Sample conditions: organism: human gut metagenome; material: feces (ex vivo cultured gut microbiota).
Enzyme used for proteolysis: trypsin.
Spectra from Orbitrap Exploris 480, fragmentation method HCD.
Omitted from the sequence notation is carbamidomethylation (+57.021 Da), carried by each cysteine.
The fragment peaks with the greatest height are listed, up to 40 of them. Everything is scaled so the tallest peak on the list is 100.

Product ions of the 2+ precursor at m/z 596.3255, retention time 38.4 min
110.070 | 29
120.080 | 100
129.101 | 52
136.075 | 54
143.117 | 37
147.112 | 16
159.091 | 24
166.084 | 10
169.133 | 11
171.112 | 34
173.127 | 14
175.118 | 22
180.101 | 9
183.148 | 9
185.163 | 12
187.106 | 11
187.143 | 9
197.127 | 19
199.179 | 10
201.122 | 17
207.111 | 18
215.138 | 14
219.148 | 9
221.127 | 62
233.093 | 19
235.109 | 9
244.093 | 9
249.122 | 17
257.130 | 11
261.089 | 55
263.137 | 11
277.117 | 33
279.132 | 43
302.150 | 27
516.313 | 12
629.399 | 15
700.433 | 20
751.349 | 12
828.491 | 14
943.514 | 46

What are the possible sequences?
TFDQAIELVR
Estimated probability: 99%
Runners-up: nothing close

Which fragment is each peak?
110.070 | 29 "none"
120.080 | 100 "Imm-F"
129.101 | 52 "none"
136.075 | 54 "none"
143.117 | 37 "none"
147.112 | 16 "none"
159.091 | 24 "none"
166.084 | 10 "none"
169.133 | 11 "none"
171.112 | 34 "none"
173.127 | 14 "none"
175.118 | 22 "y1"
180.101 | 9 "none"
183.148 | 9 "none"
185.163 | 12 "none"
187.106 | 11 "none"
187.143 | 9 "none"
197.127 | 19 "none"
199.179 | 10 "none"
201.122 | 17 "none"
207.111 | 18 "none"
215.138 | 14 "none"
219.148 | 9 "none"
221.127 | 62 "a2"
233.093 | 19 "none"
235.109 | 9 "none"
244.093 | 9 "none"
249.122 | 17 "b2"
257.130 | 11 "none"
261.089 | 55 "none"
263.137 | 11 "none"
277.117 | 33 "none"
279.132 | 43 "none"
302.150 | 27 "none"
516.313 | 12 "y4"
629.399 | 15 "y5"
700.433 | 20 "y6"
751.349 | 12 "none"
828.491 | 14 "y7"
943.514 | 46 "y8"

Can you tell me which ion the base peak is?
m/z 120.080, ion Imm-F, the immonium ion of phenylalanine.

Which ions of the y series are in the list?
y1, y4, y5, y6, y7 and y8.

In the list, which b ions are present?
b2.